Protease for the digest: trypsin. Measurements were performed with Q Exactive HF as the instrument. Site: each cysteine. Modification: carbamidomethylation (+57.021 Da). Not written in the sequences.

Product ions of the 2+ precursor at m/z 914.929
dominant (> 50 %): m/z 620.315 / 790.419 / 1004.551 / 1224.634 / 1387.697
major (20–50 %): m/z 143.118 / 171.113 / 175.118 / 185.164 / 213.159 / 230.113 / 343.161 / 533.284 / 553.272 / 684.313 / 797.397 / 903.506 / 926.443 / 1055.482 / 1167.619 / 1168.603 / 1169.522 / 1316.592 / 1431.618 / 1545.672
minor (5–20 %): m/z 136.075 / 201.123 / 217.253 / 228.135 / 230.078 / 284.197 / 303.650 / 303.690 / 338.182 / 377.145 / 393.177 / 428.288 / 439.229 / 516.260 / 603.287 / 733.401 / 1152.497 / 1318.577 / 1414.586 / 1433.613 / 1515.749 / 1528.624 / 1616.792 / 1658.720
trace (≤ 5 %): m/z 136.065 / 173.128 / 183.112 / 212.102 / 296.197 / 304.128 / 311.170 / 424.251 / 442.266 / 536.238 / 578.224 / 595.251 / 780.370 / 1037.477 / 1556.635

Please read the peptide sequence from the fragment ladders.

The precursor is at m/z 914.929, its charge is 2+, and its neutral mass is 1827.843 Da.

y ladder from the C-terminus, baseline water + proton = 19.018:
y1 175.118: +156.100 = R
y2 338.182: +163.064 = Y
y3 439.229: +101.047 = T
y4 553.272: +114.043 = N
y5 684.313: +131.041 = M
y6 797.397: +113.084 = L/I
y7 926.443: +129.046 = E
y8 1055.482: +129.039 = E
y9 1169.522: +114.040 = N
y10 1316.592: +147.070 = F
y11 1431.618: +115.026 = D
y12 1545.672: +114.054 = N
End of the y ladder to MH+: 283.18 = a stretch of undetermined residues

The b series is read from the N-terminus and starts from a proton (1.007):
b2 171.113: +170.106 = a gap (could be A + V, or G + L/I, in either order)
b3 284.197: +113.084 = L/I

Result: [170.106]LNDFNEELMNTYR, incomplete where a mass is shown. Mass does not tell L from I, so L stands for either.

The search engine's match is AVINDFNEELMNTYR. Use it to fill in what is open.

170.106 = AV (calculated 170.106)
Total: 1827.846 Da calculated, 1827.843 Da from the precursor.

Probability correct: 0.99
Peak assignments: 1169.522 is y9, 1545.672 is y12, 171.113 is b2, 926.443 is y7, 1316.592 is y10, 143.118 is a2, 1055.482 is y8, 797.397 is y6, 684.313 is y5, 1431.618 is y11, 175.118 is y1, 553.272 is y4, 343.161 is internal IND, 136.075 is imm Y, 439.229 is y3, 1528.624 is y12-NH3, 338.182 is y2, 1152.497 is y9-NH3, 377.145 is internal NDF, 284.197 is b3, 1414.586 is y11-NH3, 1037.477 is y8-H2O, 780.370 is y6-NH3